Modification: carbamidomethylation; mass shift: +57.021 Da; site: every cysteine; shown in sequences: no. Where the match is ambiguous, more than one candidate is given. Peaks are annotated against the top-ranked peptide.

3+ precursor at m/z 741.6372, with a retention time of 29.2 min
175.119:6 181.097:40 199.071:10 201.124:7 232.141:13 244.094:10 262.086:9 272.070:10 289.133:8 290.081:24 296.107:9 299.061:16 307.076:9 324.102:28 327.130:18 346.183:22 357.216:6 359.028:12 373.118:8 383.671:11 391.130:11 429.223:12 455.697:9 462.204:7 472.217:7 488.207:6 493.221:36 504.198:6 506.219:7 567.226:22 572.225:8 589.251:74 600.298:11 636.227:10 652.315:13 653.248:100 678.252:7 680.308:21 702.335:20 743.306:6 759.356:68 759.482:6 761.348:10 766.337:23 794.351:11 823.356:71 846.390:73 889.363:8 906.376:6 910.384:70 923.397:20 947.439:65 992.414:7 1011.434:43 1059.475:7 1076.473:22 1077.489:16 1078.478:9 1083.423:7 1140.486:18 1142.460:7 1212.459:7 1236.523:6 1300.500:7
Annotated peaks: 175.119 [y1], 232.141 [y2], 244.094 [internal-NE], 262.086 [internal-M(ox)N], 272.070 [internal-EC-H2O], 289.133 [internal-CK], 290.081 [internal-EC], 296.107 [a2], 324.102 [b2], 327.130 [y5^2+], 346.183 [y3], 357.216 [internal-KDI], 373.118 [internal-CET-H2O], 383.671 [y6^2+], 391.130 [internal-CET], 429.223 [y4-CH4SO], 455.697 [y8^2+], 462.204 [b7^2+], 493.221 [y4], 506.219 [y9^2+], 567.226 [b4], 589.251 [y5-CH4SO], 636.227 [y5-NH3], 652.315 [a5], 653.248 [y5], 680.308 [b5], 702.335 [y6-CH4SO], 759.356 [y7-CH4SO], 766.337 [y6], 794.351 [b6], 823.356 [y7], 846.390 [y8-CH4SO], 906.376 [b7-NH3], 910.384 [y8], 923.397 [b7], 947.439 [y9-CH4SO], 1011.434 [y9], 1083.423 [b8], 1140.486 [y10], 1212.459 [b9], 1300.500 [y11]
Leading candidate: YCKDINECETSGICM(ox)NGR (confidence 99%)
Elemental formula: C86H139N27O34S4; Calculated mass: 2221.8861 Da; Precursor mass error: +1.7 ppm; Intensity explained: 81%; Bond coverage: 15 of 17; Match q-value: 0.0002; Observed mass: 2221.890 Da

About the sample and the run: The sample originates from Sus scrofa domesticus. Experimental condition: material: decellularized heart extracellular matrix hydrogel. The peptides come from proteins digested with trypsin. Instrument: Q Exactive HF; fragmentation: HCD.